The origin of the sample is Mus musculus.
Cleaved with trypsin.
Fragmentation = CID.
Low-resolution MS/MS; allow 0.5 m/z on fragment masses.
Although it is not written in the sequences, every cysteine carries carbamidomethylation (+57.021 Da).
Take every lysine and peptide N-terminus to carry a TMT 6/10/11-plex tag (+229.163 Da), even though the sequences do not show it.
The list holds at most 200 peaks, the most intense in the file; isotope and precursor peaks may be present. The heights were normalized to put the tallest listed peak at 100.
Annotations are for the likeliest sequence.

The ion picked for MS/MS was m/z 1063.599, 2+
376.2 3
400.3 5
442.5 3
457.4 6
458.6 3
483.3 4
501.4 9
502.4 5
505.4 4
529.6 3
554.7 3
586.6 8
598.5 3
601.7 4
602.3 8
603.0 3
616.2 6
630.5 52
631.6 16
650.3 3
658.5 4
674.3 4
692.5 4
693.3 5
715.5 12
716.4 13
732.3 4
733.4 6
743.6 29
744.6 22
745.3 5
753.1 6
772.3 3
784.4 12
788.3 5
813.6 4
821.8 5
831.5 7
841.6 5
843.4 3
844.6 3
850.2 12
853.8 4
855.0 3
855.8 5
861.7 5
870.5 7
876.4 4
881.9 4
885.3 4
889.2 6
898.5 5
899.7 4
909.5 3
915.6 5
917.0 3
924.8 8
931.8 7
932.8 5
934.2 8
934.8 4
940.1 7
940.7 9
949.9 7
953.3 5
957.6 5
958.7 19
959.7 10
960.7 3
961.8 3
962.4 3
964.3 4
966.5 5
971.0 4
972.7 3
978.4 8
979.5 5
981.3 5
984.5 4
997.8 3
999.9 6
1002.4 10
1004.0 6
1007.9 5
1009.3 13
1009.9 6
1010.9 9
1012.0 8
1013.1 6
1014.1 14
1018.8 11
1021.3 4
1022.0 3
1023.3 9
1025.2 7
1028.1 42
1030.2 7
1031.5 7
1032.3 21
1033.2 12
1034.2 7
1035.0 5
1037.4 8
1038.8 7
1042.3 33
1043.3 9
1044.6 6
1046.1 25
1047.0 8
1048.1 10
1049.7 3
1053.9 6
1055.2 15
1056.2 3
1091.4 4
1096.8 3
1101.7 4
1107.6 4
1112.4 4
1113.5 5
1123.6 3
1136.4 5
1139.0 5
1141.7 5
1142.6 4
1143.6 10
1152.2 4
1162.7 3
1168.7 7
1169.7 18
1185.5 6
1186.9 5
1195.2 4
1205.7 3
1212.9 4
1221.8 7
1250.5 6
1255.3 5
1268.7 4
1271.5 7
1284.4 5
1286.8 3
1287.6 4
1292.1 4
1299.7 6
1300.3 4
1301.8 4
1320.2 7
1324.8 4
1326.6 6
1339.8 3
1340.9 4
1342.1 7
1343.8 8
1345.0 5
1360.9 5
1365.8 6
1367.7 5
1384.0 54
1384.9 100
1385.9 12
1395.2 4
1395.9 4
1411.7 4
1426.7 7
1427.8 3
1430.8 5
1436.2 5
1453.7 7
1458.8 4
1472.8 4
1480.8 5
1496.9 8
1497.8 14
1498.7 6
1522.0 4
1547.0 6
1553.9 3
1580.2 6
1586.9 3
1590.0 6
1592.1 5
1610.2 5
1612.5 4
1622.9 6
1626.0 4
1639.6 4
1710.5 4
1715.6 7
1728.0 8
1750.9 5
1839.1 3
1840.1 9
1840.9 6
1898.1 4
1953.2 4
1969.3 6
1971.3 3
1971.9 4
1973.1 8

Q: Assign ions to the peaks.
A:
ion	m/z
y5	631.6
y8	958.7
y11	1286.8
y12	1384.0
y13	1496.9
y14	1626.0
y16	1840.1
b4	630.5
b5	743.6
b15	1839.1
y7-NH3	844.6
y8-H2O	940.7
b3 or y4-NH3	501.4
y6-NH3 or a5	715.5
y8 13C	959.7

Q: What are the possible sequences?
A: GLTEIPTNLPETITEIR, probability 99%